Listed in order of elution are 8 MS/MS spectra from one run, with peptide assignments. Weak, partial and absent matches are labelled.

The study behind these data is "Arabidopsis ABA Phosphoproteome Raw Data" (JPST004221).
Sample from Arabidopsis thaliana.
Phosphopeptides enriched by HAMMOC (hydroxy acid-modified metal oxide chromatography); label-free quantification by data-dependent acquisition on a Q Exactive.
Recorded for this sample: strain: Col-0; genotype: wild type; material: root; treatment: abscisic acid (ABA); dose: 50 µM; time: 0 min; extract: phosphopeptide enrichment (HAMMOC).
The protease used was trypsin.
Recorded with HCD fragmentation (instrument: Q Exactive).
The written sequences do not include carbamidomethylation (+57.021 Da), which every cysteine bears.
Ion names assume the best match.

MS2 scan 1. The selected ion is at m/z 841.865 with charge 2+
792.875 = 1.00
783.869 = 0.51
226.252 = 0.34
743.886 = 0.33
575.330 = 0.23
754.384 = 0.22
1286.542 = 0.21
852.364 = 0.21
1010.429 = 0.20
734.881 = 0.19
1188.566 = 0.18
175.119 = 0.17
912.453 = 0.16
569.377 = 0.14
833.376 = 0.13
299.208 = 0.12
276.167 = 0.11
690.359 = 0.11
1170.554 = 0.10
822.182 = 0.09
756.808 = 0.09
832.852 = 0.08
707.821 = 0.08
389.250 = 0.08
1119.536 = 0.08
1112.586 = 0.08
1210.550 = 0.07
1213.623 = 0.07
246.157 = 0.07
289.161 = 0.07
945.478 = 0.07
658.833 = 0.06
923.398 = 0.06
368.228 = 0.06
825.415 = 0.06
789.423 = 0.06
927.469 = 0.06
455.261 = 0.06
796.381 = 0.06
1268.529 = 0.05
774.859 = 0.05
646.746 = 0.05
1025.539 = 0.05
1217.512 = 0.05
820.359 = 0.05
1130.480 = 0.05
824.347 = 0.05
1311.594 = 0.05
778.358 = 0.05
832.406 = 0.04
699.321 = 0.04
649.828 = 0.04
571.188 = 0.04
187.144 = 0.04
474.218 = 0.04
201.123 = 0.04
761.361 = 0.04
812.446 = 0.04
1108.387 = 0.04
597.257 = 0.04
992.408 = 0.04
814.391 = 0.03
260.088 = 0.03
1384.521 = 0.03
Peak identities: y1 +R at 175.119, y2 +T at 276.167, y3 +L at 389.250, y4 +W at 575.330, y5 +D at 690.359, y6 +V at 789.423, y9 +SSS(+79.97) at 1130.480, y10 +S at 1217.512, y11 +S(+79.97) at 1384.521, y12++ +K at 756.808, b3 +GLK at 299.208, b10 at 1108.387, y8-H3PO4 at 945.478, y10-H3PO4 at 1119.536, y11-H3PO4 at 1286.542, y12-H3PO4++ at 707.821, b4-H3PO4 at 368.228, b5-H3PO4 at 455.261, b10-H3PO4 at 1010.429, precursor-H3PO4++ at 792.875, precursor-H2O++ at 832.852
Proposed sequence: GLKS(+79.97)SSSS(+79.97)VDWLTR 50%; GLKS(+79.97)SSS(+79.97)SVDWLTR 40%; GLKS(+79.97)SS(+79.97)SSVDWLTR 5%
Too few site-determining ions to place the modification firmly.

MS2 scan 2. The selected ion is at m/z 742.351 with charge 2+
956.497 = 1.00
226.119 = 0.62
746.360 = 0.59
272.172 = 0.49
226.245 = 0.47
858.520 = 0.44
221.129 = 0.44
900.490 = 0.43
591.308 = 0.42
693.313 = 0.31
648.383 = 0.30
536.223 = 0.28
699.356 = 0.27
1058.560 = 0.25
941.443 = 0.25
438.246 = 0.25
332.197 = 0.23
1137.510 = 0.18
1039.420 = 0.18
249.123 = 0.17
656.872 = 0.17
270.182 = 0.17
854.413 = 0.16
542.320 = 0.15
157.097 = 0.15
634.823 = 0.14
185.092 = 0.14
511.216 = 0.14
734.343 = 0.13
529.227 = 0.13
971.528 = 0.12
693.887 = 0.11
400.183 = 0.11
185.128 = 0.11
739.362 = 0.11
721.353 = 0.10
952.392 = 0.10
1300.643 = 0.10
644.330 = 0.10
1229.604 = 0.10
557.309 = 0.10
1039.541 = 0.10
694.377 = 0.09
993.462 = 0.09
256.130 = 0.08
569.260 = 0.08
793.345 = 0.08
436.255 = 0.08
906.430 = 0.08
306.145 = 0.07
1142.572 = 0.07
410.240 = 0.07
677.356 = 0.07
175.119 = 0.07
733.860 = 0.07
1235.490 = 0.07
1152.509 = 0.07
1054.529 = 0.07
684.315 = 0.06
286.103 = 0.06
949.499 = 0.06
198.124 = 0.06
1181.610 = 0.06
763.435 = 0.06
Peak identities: y1 +R at 175.119, y2 +P at 272.172, y5 +PST at 557.309, y9 at 952.392, y10 +S at 1039.420, y11 +L at 1152.509, b2 +LA at 185.128, b3 +F at 332.197, y9-H3PO4 at 854.413, y10-H3PO4 at 941.443, y11-H3PO4 at 1054.529
Proposed sequence: LAFLSGGS(+79.97)NPSTPR 80%; LAFLSGGSNPST(+79.97)PR 10%; LAFLSGGSNPS(+79.97)TPR 5%
Too few site-determining ions to place the modification firmly.

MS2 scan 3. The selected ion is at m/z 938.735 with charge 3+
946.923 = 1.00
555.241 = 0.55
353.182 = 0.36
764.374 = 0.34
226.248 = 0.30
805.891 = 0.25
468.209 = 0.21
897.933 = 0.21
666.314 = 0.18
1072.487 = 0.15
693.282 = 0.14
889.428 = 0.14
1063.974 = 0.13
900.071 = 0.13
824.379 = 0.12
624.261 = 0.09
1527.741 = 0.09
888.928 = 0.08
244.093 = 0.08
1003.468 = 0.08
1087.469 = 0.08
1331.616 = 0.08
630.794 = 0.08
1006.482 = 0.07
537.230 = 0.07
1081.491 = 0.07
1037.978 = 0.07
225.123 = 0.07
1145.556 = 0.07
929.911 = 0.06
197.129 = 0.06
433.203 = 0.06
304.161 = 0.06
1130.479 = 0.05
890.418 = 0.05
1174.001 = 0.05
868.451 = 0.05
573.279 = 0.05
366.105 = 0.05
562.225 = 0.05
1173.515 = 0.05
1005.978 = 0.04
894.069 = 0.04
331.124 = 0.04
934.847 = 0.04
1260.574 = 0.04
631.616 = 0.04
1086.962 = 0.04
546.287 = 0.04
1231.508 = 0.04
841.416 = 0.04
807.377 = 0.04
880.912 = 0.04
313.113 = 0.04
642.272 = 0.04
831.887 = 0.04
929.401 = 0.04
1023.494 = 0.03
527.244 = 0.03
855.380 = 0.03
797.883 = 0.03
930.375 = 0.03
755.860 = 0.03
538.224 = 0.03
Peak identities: y2 +ER at 304.161, y3 +E at 433.203, y4 +I at 546.287, y9 at 1145.556, y9++ at 573.279, y10 +D at 1260.574, y10++ at 630.794, y11 +A at 1331.616, y11++ at 666.314, y13 +PV at 1527.741, y13++ at 764.374, y16++ +PST(+79.97) at 946.923, y17++ +L at 1003.468, y18++ +S(+79.97) at 1086.962, y19++ +S at 1130.479, y20++ +S at 1174.001, y21++ +D at 1231.508, b2 +(-17.03)-QL at 225.123, b3 +Q at 353.182, b4 +D at 468.209, b5 +S at 555.241, b6 +S at 642.272, y13-NH3++ at 755.860, y14-H3PO4++ at 805.891, y16-H3PO4++ at 897.933, y18-H3PO4++ at 1037.978, y19-H3PO4++ at 1081.491, b5-H2O at 537.230, b6-H2O at 624.261, b8-H3PO4 at 824.379, a2 at 197.129, a5 at 527.244, int. QD at 244.093, int. QDS-H2O at 313.113, int. QDS at 331.124, int. PST(+79.97) at 366.105, int. PST(+79.97)PV at 562.225, y18++ iso1 at 1087.469
Proposed sequence: (-17.03)-QLQDSSS(+79.97)LPST(+79.97)PVADNNENKIEER 95%
Modifications: cyclisation to pyroglutamate on the N-terminus, phosphorylation on S7 and phosphorylation on T11
Molecular formula: C109H178N32O51P2
Explained intensity: 72%
Taxon: Arabidopsis thaliana
Residues the ladder does not order: Q1-L2, P9-T11, P12-V13, N16-K20, E23-R24

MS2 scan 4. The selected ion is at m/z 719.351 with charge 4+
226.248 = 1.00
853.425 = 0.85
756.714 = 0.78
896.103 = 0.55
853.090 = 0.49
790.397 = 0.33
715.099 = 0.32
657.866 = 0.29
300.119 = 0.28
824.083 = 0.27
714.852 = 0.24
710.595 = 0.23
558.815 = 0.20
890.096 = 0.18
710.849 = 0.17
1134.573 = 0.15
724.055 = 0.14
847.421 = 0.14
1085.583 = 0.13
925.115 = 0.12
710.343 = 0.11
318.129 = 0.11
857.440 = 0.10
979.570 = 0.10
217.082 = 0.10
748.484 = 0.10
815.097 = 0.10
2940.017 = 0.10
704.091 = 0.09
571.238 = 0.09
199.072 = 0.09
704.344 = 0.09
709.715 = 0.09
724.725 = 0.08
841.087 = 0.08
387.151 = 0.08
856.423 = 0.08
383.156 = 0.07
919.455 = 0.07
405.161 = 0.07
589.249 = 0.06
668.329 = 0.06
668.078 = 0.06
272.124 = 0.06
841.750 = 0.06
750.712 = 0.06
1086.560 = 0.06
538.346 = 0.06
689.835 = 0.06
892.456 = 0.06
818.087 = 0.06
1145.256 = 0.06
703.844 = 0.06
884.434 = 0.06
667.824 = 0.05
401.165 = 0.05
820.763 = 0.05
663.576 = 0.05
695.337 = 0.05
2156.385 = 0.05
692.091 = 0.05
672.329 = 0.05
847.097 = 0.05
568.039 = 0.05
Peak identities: y4 at 538.346, y6 +PI at 748.484, y9 +GSS at 979.570, y10++ +H at 558.815, y12++ +PT at 657.866, y15++ +PTT(+79.97) at 847.421, y20++ at 1134.573, y20+++ at 756.714, y21+++ +T at 790.397, y22+++ +T at 824.083, y23+++ +S at 853.090, y24+++ +E at 896.103, y24++++ at 672.329, y25+++ +S at 925.115, b3 +TSE at 318.129, b4 +S at 405.161, y20-H3PO4++ at 1085.583, b3-H2O at 300.119, b4-H2O at 387.151, b6-H2O at 589.249, precursor-H2O++++ at 714.852, precursor-NH3++++ at 715.099, int. SE-H2O at 199.072, int. SE at 217.082, int. SSP at 272.124, y23+++ iso1 at 853.425
Proposed sequence: TSESTTPFSSRPTT(+79.97)PTHGSSPIHLLR 70%; TSESTTPFSSRPT(+79.97)TPTHGSSPIHLLR 10%
Too few site-determining ions to place the modification firmly.

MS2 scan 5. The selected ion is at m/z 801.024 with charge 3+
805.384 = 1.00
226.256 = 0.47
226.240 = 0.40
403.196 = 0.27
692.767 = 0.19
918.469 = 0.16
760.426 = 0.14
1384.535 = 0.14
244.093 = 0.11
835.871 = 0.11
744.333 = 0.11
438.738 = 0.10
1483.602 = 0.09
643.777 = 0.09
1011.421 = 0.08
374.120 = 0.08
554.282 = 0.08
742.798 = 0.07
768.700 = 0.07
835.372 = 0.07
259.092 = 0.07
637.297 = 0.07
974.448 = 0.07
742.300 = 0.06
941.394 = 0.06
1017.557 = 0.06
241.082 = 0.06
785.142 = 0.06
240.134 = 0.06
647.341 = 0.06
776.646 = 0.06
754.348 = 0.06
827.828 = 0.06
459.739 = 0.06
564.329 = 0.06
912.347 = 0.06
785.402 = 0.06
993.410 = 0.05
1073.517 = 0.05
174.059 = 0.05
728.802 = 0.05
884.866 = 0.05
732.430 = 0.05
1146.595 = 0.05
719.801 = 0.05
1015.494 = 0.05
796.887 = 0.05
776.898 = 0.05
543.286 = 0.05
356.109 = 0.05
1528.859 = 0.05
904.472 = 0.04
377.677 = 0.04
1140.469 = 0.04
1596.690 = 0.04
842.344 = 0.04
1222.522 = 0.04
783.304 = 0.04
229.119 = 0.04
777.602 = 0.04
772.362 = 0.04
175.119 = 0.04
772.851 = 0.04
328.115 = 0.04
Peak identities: y1 +R at 175.119, y5 at 637.297, y7 +PA at 805.384, y7++ at 403.196, y8 +I at 918.469, y8++ at 459.739, b8 at 912.347, b9 +V at 1011.421, b10 +E at 1140.469, b12 +ED at 1384.535, b12++ at 692.767, b13 +V at 1483.602, b13++ at 742.300, b14 +I at 1596.690, b9-H2O at 993.410, b12-H3PO4++ at 643.777, int. VE at 229.119, int. EE-H2O at 241.082, int. EE at 259.092, int. EED-H2O at 356.109, int. EED at 374.120, b13++ iso1 at 742.798
Proposed sequence: KVNSS(+79.97)DNSVEEDVIPAGFEER 40%; KVNS(+79.97)SDNSVEEDVIPAGFEER 40%; KVNSSDNS(+79.97)VEEDVIPAGFEER 5%
Too few site-determining ions to place the modification firmly.

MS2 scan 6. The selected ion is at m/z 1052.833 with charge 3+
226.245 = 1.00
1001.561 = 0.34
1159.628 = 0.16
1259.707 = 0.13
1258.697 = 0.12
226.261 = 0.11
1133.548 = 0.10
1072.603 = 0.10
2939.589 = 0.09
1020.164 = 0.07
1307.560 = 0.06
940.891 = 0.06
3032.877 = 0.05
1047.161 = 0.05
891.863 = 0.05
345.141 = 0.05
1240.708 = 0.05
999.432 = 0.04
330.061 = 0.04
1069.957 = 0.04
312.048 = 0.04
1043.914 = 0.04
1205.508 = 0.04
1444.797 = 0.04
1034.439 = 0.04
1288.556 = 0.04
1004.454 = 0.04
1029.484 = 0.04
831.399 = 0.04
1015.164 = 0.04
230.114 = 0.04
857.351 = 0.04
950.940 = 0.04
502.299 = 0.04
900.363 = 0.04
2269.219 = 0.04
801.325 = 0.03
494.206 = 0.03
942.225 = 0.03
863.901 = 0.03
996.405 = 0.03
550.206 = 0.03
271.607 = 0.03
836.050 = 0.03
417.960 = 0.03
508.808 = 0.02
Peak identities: y4 at 502.299, y9 at 1001.561, y10 +A at 1072.603, y11 +S at 1159.628, y12 +V at 1258.697, y14 +SV at 1444.797, b2 +TQ at 230.114, b3 +D at 345.141, b10 at 1205.508, b15++ at 900.363, b17++ +VV at 999.432, b11-H3PO4 at 1288.556, b16-H2O++ at 940.891, b18-NH3++ at 1034.439, b19-H3PO4++ at 1029.484, b19-NH3++ at 1069.957, precursor-H3PO4+++ at 1020.164, precursor-NH3+++ at 1047.161, y12 iso1 at 1259.707
Proposed sequence: TQDVEM(+15.99)KDNQT(+79.97)PTQSVVSAPTSTLQNLK 80%; TQDVEM(+15.99)KDNQTPT(+79.97)QSVVSAPTSTLQNLK 5%
Too few site-determining ions to place the modification firmly.

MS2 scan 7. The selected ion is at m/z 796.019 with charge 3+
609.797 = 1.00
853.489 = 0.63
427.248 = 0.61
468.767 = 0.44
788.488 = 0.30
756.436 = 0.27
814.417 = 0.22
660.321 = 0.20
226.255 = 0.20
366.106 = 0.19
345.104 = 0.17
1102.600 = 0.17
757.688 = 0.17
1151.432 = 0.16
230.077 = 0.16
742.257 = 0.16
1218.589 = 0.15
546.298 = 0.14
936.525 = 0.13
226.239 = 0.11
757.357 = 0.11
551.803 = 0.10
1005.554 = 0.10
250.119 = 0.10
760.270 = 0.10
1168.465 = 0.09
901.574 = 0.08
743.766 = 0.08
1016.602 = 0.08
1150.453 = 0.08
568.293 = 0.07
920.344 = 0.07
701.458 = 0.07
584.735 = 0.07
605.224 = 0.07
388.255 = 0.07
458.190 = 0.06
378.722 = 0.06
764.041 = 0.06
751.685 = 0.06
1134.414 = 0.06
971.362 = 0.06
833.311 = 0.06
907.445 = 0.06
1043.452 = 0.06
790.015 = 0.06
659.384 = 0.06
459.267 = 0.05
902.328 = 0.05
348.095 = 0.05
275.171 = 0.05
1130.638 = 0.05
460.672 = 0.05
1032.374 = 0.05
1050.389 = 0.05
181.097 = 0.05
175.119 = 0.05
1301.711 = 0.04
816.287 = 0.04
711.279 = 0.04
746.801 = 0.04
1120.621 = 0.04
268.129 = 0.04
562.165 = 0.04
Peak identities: y1 +R at 175.119, y4 +AVN at 459.267, y5 +S at 546.298, y6 +L at 659.384, y7 +P at 756.436, y7++ at 378.722, y8 +P at 853.489, y8++ at 427.248, y11 +PST(+79.97) at 1218.589, y11++ at 609.797, y12++ +T at 660.321, b2 +ND at 230.077, b3 +D at 345.104, b4 +I at 458.190, b5 +M(+15.99) at 605.224, b7 +NN at 833.311, b8 +S at 920.344, b10 +FT at 1168.465, y9-H3PO4 at 936.525, y9-H3PO4++ at 468.767, y11-H3PO4 at 1120.621, b7-NH3 at 816.287, b8-H2O at 902.328, b9-NH3 at 1050.389, b10-H2O at 1150.453, b10-NH3 at 1151.432, precursor-H2O+++ at 790.015, int. PST(+79.97)-H2O at 348.095, int. PST(+79.97) at 366.106
Proposed sequence: NDDIM(+15.99)NNSFTPST(+79.97)PPLSAVNR 90%; NDDIM(+15.99)NNSFTPS(+79.97)TPPLSAVNR 10%
Too few site-determining ions to place the modification firmly.
Modifications: oxidation on M5 and phosphorylation on T13
Molecular formula: C96H153N28O39PS
Explained intensity: 62%
Residues the ladder does not order: N1-D2, P11-T13, A18-N20

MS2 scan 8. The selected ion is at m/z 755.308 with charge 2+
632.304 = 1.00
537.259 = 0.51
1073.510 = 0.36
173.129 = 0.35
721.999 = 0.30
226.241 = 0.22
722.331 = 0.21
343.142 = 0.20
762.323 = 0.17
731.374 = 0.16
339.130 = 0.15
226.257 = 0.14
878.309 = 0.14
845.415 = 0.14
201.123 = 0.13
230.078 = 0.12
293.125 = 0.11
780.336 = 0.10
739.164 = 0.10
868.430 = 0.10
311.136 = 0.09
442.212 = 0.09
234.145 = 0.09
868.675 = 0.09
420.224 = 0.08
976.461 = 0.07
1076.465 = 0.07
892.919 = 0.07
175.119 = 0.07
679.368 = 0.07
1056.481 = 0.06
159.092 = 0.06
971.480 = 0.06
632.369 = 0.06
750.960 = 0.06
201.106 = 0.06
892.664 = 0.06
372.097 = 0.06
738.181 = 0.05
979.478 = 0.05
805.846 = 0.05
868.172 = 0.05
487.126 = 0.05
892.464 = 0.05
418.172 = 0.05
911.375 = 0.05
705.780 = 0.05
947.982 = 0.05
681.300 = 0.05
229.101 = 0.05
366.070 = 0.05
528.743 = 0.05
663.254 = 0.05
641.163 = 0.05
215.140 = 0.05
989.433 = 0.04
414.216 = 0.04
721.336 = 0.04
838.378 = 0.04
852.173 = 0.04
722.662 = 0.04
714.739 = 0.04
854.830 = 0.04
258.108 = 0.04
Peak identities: y2 +SK at 234.145, y3 +W at 420.224, y5 +PD at 632.304, y6 +V at 731.374, y7 +N at 845.415, y8 +M at 976.461, y9 +P at 1073.510, y9++ at 537.259, b3 +(-17.03)-QS(+79.97)S at 366.070, b8 at 878.309, y9-NH3 at 1056.481, y9-NH3++ at 528.743, b4-H3PO4 at 339.130, b8-H3PO4 at 780.336, int. PM-CO at 201.106, int. PM at 229.101, int. PMN at 343.142, int. PMNV at 442.212, W immonium at 159.092
Proposed sequence: (-17.03)-QS(+79.97)SAPMNVPDWSK 75%; (-17.03)-QSS(+79.97)APMNVPDWSK 20%
Too few site-determining ions to place the modification firmly.